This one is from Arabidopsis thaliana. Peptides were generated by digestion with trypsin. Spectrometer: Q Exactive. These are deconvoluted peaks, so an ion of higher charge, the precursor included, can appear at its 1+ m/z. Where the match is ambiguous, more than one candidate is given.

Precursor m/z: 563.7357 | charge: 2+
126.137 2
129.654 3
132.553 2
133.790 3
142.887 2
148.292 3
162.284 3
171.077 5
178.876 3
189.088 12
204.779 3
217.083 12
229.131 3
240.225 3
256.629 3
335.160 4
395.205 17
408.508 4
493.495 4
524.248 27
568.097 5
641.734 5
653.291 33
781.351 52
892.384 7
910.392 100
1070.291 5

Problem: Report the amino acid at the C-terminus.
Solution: Arginine, written R.

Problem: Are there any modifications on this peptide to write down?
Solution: No, there is none to report.

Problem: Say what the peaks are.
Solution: 395.205: y3 | 524.248: y4 | 653.291: y5 | 781.351: y6 | 910.392: y7 | 217.083: b2 | 892.384: y7-H2O | 189.088: a2

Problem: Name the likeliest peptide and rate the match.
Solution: SEEQEEGYR
ID confidence: very high

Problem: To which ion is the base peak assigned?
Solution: At m/z 910.392 the ion is y7, which denotes the last 7 residues (EQEEGYR), charge 1+.